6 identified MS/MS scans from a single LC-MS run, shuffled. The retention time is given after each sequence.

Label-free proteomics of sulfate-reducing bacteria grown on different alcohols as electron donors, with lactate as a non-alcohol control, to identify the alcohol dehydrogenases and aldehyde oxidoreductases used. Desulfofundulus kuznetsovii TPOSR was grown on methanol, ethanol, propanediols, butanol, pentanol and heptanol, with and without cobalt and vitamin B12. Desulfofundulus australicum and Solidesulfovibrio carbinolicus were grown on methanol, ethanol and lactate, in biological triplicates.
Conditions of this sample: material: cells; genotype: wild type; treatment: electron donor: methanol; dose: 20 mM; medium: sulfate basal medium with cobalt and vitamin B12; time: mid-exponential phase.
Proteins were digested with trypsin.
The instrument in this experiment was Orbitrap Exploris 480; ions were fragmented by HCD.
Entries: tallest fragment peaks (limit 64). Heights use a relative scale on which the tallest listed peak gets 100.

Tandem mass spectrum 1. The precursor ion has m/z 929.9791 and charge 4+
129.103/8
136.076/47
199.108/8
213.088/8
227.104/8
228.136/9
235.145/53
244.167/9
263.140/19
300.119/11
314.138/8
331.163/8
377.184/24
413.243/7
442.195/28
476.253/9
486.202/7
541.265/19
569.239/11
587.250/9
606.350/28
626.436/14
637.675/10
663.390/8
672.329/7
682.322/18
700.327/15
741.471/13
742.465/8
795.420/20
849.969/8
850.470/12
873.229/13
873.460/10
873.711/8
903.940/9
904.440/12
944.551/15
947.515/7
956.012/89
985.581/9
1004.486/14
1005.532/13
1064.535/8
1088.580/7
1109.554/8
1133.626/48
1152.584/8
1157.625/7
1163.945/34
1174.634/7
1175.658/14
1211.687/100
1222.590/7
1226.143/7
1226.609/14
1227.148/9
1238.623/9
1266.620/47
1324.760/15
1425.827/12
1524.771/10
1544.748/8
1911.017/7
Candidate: YVNVYRPGDTTPTDQVPDSWTLPEMIDILRPK [secure]
Interpreted peaks:
- 244.167: y2 +PK
- 626.436: y5 +ILR
- 741.471: y6 +D
- 985.581: y8 +MI
- 1211.687: y10 +PE
- 606.350: y10 2+
- 1324.760: y11 +L
- 1425.827: y12 +T
- 849.969: y14 2+ +SW
- 1911.017: y16 +PD
- 956.012: y16 2+
- 637.675: y16 3+
- 1005.532: y17 2+ +V
- 1226.143: y21 2+
- 263.140: b2 +YV
- 377.184: b3 +N
- 476.253: b4 +V
- 795.420: b6 +YR
- 1064.535: b9 +PGD
- 1266.620: b11 +TT
- 903.940: b16 2+
- 129.103: y1-H2O
- 235.145: a2
- 1238.623: a11
- 199.108: int. TP
- 213.088: int. PD
- 227.104: int. PE
- 228.136: int. QV
- 300.119: int. PDS
- 314.138: int. PTD
- 442.195: int. PTDQ
- 486.202: int. PDSW
- 541.265: int. PTDQV
- 587.250: int. PDSWT
- 136.076: immonium Y
- 850.470: y14 2+ isotope
- 904.440: b16 2+ isotope
tR = 47.5 min

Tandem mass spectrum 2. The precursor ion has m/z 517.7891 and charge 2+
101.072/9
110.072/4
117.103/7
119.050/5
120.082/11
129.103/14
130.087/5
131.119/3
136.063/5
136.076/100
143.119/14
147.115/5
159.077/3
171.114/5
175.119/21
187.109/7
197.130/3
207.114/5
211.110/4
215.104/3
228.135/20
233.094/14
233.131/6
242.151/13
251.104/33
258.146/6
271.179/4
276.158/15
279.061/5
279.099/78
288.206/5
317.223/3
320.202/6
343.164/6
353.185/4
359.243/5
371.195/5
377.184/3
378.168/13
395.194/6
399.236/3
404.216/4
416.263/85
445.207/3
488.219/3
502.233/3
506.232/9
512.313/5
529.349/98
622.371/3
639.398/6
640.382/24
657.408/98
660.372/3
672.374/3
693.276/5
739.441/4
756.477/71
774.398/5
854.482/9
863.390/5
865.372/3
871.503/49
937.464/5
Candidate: YDVQLGALR [secure]
Interpreted peaks:
- 175.119: y1 +R
- 288.206: y2 +L
- 359.243: y3 +A
- 416.263: y4 +G
- 529.349: y5 +L
- 657.408: y6 +Q
- 756.477: y7 +V
- 871.503: y8 +D
- 279.099: b2 +YD
- 378.168: b3 +V
- 506.232: b4 +Q
- 271.179: y2-NH3
- 399.236: y4-NH3
- 640.382: y6-NH3
- 854.482: y8-NH3
- 488.219: b4-H2O
- 251.104: a2
- 143.119: int. LG-CO
- 171.114: int. LG
- 187.109: int. DV-CO
- 215.104: int. DV
- 228.135: int. VQ
- 242.151: int. QL
- 343.164: int. DVQ
- 101.072: immonium Q
- 136.076: immonium Y
tR = 27.0 min

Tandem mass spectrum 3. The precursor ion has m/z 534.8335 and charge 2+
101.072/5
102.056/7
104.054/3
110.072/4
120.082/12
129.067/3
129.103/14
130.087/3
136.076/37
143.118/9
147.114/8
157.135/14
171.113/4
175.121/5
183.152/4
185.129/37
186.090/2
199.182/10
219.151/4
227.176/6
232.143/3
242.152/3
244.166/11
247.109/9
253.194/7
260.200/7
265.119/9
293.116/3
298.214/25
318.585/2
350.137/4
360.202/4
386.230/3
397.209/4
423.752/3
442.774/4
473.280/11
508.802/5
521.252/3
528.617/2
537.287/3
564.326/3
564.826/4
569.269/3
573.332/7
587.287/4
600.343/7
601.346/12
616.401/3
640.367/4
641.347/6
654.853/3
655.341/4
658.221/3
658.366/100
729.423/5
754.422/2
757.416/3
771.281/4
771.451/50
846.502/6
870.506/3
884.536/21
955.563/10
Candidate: LALLGQLQGR [secure]
Interpreted peaks:
- 175.121: y1 +R
- 232.143: y2 +G
- 360.202: y3 +Q
- 473.280: y4 +L
- 601.346: y5 +Q
- 658.366: y6 +G
- 771.451: y7 +L
- 386.230: y7 2+
- 884.536: y8 +L
- 442.774: y8 2+
- 955.563: y9 +A
- 185.129: b2 +LA
- 298.214: b3 +L
- 641.347: y6-NH3
- 754.422: y7-NH3
- 157.135: a2
- 143.118: int. LG-CO
- 171.113: int. LG
- 186.090: int. GQ
- 199.182: int. LL-CO
- 227.176: int. LL
- 242.152: int. QL
- 101.072: immonium Q
tR = 30.1 min

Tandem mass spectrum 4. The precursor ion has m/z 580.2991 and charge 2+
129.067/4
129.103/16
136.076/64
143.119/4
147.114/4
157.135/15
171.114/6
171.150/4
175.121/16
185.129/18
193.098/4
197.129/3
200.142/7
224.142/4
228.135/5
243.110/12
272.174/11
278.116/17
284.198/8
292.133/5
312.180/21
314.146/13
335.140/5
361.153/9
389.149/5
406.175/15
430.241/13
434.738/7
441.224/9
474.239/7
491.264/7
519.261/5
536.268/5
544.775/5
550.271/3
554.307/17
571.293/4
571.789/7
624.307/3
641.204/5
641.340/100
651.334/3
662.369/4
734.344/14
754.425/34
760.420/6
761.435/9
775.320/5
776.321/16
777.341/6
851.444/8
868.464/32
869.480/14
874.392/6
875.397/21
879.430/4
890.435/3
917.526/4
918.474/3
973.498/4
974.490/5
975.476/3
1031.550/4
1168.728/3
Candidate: AGYNISLEHR [secure]
Interpreted peaks:
- 175.121: y1 +R
- 312.180: y2 +H
- 441.224: y3 +E
- 554.307: y4 +L
- 641.340: y5 +S
- 754.425: y6 +I
- 868.464: y7 +N
- 434.738: y7 2+
- 544.775: y9 2+ +GY
- 129.067: b2 +AG
- 292.133: b3 +Y
- 406.175: b4 +N
- 519.261: b5 +I
- 624.307: y5-NH3
- 851.444: y7-NH3
- 536.268: y9-NH3 2+
- 389.149: b4-NH3
- 491.264: a5
- 571.293: parent-H2O 2+
- 571.789: parent-NH3 2+
- 200.142: int. NI-CO
- 228.135: int. NI
- 278.116: int. YN
- 335.140: int. GYN
- 136.076: immonium Y
tR = 18.1 min

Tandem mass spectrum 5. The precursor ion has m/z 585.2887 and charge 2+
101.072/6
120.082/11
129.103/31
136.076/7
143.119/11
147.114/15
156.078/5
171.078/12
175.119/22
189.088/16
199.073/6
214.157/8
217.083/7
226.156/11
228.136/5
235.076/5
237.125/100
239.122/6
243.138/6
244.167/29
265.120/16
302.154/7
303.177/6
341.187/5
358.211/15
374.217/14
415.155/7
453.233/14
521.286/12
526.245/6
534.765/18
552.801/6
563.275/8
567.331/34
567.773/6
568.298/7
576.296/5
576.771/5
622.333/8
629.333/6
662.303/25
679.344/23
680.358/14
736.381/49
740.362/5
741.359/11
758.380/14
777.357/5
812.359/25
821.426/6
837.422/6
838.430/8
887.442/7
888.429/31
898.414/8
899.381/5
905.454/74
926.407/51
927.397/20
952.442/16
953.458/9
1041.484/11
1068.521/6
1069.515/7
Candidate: TYFERDNPK [secure]
Interpreted peaks:
- 147.114: y1 +K
- 244.167: y2 +P
- 358.211: y3 +N
- 237.125: y4 2+ +D
- 629.333: y5 +R
- 758.380: y6 +E
- 905.454: y7 +F
- 453.233: y7 2+
- 1068.521: y8 +Y
- 534.765: y8 2+
- 265.120: b2 +TY
- 812.359: b6
- 926.407: b7 +N
- 129.103: y1-H2O
- 226.156: y2-H2O
- 341.187: y3-NH3
- 740.362: y6-H2O
- 741.359: y6-NH3
- 887.442: y7-H2O
- 888.429: y7-NH3
- 526.245: y8-NH3 2+
- 898.414: a7
- 576.771: parent-NH3 2+
- 120.082: immonium F
- 136.076: immonium Y
Looks chimeric with: ESNTGGTFAQR, 2+, precursor 584.27. Ions: y1 175.119, b2 217.083, y3 374.217, y4 521.286, y5 622.333, y7 736.381, y8 837.422
tR = 12.6 min

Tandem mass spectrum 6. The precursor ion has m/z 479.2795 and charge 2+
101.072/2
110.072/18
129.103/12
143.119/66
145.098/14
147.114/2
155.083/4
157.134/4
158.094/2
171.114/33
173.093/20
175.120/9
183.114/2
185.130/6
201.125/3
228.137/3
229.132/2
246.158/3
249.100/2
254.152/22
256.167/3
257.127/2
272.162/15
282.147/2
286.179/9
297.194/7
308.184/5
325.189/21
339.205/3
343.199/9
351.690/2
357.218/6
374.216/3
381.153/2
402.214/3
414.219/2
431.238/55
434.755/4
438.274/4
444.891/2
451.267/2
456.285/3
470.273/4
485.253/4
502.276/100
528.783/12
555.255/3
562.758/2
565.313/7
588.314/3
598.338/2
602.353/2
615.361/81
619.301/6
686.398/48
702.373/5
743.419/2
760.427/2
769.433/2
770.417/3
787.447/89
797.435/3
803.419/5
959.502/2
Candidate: AVTALAGQAR [secure]
Interpreted peaks:
- 175.120: y1 +R
- 246.158: y2 +A
- 374.216: y3 +Q
- 431.238: y4 +G
- 502.276: y5 +A
- 615.361: y6 +L
- 308.184: y6 2+
- 686.398: y7 +A
- 787.447: y8 +T
- 171.114: b2 +AV
- 272.162: b3 +T
- 343.199: b4 +A
- 456.285: b5 +L
- 158.094: y1-NH3
- 229.132: y2-NH3
- 485.253: y5-NH3
- 598.338: y6-NH3
- 769.433: y8-H2O
- 770.417: y8-NH3
- 434.755: y9-H2O 2+
- 254.152: b3-H2O
- 325.189: b4-H2O
- 438.274: b5-H2O
- 143.119: a2
- 470.273: parent-H2O 2+
- 145.098: int. TA-CO
- 155.083: int. TA-H2O
- 157.134: int. AL-CO
- 173.093: int. TA
- 183.114: int. VT-H2O
- 185.130: int. AL
- 201.125: int. VT
- 256.167: int. ALA
- 257.127: int. AGQ
- 286.179: int. TAL
- 357.218: int. TALA
- 101.072: immonium Q
tR = 13.7 min